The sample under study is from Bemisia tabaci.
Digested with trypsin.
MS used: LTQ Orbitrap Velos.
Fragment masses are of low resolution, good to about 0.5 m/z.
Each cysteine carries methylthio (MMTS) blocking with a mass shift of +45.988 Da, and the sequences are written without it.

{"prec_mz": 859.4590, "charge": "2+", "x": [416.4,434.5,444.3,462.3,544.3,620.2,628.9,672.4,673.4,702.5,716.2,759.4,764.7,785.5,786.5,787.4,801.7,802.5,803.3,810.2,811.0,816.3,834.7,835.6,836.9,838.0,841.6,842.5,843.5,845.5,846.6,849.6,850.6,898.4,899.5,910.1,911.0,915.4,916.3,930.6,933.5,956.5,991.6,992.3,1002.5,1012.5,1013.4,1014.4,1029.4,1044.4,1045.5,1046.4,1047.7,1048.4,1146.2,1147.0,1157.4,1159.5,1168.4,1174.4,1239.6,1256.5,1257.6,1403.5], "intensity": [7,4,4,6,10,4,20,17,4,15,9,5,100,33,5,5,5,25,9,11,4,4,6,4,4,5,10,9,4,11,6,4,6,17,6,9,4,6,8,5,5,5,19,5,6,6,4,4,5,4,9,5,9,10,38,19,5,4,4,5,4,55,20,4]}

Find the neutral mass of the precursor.
The value is 1716.903 Da, the product of (m/z − 1.00728) and 2.

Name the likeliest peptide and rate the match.
EANFPNFILQQLQR, 99%

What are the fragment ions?
m/z 1256.5: y10
m/z 785.5: y6
m/z 802.5: b7-H2O
m/z 1257.6: y10 iso1
m/z 628.9: y10^2+
m/z 672.4: y5
m/z 898.4: y7
m/z 702.5: y11^2+
m/z 544.3: y4
m/z 1045.5: y8
m/z 916.3: b8-NH3
m/z 915.4: b8-H2O
m/z 462.3: b4
m/z 899.5: y7 iso1
m/z 1029.4: b9-NH3
m/z 786.5: y6 iso1
m/z 933.5: b8
m/z 1157.4: b10-NH3
m/z 759.4: y12^2+
m/z 1239.6: y10-NH3
m/z 1159.5: y9
m/z 444.3: b4-H2O

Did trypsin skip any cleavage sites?
The peptide contains none.

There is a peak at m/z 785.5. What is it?
The annotation at m/z 785.5 is y6, which stands for the last 6 residues (LQQLQR), charge 1+.